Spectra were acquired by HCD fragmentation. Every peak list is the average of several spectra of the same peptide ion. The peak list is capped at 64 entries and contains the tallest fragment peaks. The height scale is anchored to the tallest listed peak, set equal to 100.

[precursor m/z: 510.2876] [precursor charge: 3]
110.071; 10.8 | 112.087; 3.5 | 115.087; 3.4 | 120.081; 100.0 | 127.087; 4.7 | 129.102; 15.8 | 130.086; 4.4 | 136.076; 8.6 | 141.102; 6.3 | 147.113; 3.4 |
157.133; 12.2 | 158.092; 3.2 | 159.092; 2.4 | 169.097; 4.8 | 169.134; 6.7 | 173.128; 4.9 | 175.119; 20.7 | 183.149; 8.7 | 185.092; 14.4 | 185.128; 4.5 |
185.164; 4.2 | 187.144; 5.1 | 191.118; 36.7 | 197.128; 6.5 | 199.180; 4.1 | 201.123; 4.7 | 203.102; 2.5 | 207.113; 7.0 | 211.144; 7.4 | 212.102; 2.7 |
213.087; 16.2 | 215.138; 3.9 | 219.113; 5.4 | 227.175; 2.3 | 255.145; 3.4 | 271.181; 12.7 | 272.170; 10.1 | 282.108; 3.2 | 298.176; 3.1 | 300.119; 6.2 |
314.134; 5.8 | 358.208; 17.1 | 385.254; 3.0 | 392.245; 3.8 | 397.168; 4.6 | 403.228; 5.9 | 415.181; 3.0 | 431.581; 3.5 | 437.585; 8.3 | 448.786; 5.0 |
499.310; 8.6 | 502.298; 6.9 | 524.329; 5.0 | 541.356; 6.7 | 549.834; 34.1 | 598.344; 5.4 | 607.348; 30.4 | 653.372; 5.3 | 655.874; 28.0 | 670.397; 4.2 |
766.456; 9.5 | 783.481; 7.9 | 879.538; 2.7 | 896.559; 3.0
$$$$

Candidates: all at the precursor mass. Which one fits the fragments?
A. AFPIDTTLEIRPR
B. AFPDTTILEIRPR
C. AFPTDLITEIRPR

Which one? B, AFPDTTILEIRPR. Matches (b and y ions) = 10 for A, 14 for B and 9 for C.

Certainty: 99%
Fragment assignments:
y1 +R	175.119
y2 +P	272.170
y4 +IR	541.356
y4(2+)	271.181
y5 +E	670.397
y6 +L	783.481
y6(2+)	392.245
y7 +I	896.559
y7(2+)	448.786
y8(2+) +T	499.310
y9(2+) +T	549.834
y10(2+) +D	607.348
y11(2+) +P	655.874
y11(3+)	437.585
b2 +AF	219.113
y1-17	158.092
y2-17	255.145
y4-17	524.329
y5-17	653.372
y6-17	766.456
y7-17	879.538
y10-18(2+)	598.344
a2	191.118
PD-28 internal	185.092
TI-28 internal	187.144
TI-18 internal	197.128
IL-28 internal	199.180
TT internal	203.102
PD internal	213.087
TI internal	215.138
IL internal	227.175
PDT internal	314.134
PDTT internal	415.181
Imm-R-17	112.087
Imm-F	120.081